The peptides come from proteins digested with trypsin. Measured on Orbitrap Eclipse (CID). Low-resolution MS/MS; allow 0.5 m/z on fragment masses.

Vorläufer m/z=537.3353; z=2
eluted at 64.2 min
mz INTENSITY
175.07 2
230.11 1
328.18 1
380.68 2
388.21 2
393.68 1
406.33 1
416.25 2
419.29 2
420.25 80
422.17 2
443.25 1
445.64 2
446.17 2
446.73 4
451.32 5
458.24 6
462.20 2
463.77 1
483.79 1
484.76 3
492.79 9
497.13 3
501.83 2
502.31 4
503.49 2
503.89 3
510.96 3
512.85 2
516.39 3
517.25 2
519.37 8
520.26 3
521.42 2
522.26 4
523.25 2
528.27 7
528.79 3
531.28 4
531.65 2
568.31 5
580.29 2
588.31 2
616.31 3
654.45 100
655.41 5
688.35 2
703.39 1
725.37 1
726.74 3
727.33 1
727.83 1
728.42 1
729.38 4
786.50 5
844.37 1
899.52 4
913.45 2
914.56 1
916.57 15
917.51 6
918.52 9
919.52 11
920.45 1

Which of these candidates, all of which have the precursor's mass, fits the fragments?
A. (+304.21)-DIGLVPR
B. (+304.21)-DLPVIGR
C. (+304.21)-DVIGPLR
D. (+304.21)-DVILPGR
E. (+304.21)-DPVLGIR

E fits best. Ion types: b and y; matched: 7 for A, 6 for B, 7 for C, 6 for D and 11 for E.

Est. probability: 98%
Annotation: 654.45 = y6, 420.25 = b1, 528.27 = precursor-H2O++, 458.24 = y4, 786.50 = b5, 655.41 = y6 13C, 899.52 = b6, 729.38 = b4, 616.31 = b3, 588.31 = a3